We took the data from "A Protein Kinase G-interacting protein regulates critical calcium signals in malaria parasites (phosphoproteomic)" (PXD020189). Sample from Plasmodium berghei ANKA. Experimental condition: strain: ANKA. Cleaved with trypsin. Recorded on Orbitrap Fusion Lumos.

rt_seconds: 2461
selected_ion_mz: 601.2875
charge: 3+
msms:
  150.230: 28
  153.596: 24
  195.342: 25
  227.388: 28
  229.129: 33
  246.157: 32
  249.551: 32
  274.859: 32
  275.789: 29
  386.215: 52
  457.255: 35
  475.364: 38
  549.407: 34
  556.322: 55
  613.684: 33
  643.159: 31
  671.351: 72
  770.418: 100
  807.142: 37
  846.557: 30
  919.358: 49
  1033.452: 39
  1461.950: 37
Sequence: NKGDDQC[Carbamidomethyl]TIVDVAPGGR (confidence 90%)
PTMs: carbamidomethylation on C7
Molecular formula: C72H120N24O28S
Error: -1.0 ppm
Share of listed intensity explained: 44%
Protein's organism: Plasmodium berghei
Assignments: {"y4": 386.22, "y5": 457.26, "y5^2": 229.13, "y6": 556.32, "y7": 671.35, "y8": 770.42, "b8": 919.36}